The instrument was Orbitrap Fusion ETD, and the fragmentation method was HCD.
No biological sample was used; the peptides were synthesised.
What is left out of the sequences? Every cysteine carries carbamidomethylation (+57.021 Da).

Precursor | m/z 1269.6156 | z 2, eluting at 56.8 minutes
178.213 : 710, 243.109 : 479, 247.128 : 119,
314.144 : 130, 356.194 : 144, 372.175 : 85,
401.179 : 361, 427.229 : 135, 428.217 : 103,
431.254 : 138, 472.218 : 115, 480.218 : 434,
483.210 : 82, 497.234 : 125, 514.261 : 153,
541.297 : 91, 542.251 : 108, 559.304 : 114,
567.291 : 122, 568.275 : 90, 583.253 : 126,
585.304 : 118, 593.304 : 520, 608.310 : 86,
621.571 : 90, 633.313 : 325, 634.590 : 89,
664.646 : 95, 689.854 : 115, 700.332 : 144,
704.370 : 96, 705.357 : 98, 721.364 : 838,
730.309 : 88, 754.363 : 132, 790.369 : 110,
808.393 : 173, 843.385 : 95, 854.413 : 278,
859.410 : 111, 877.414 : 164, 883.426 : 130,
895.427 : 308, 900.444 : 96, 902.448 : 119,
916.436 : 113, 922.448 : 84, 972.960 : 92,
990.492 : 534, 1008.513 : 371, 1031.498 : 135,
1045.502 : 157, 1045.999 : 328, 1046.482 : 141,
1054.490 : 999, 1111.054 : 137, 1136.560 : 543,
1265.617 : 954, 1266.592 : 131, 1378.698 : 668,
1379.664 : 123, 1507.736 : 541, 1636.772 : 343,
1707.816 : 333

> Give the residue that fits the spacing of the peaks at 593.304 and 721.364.
The match is glutamine (Q): gap 128.060, residue mass 128.059.

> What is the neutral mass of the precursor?
In daltons, 2537.217, from (m/z − 1.00728) × 2.

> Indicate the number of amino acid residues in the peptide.
23 residues long.

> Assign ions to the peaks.
m/z 243.11: NQ internal
m/z 247.13: y2
m/z 314.14: ANQ internal
m/z 356.19: NQI internal
m/z 372.18: ELE internal
m/z 401.18: SANQ internal
m/z 427.23: ANQI internal
m/z 428.22: QIAD internal
m/z 431.25: y4
m/z 480.22: b4
m/z 541.30: y5-H2O
m/z 559.30: y5
m/z 593.30: b5
m/z 633.31: b11^2
m/z 689.85: b12^2
m/z 721.36: b6
m/z 754.36: b13^2
m/z 790.37: b7-H2O
m/z 808.39: b7
m/z 854.41: b15^2
m/z 877.41: b8-H2O
m/z 895.43: b8
m/z 902.45: y9
m/z 990.49: b18^2
m/z 1008.51: b9
m/z 1031.50: y10
m/z 1045.50: b19-H2O^2
m/z 1046.00: b19-NH3^2
m/z 1054.49: b19^2
m/z 1111.05: b20^2
m/z 1136.56: b10
m/z 1265.62: b11
m/z 1378.70: b12
m/z 1507.74: b13
m/z 1636.77: b14
m/z 1707.82: b15

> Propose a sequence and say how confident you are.
DVQHLQSSLQELEEASANQIADL (99%)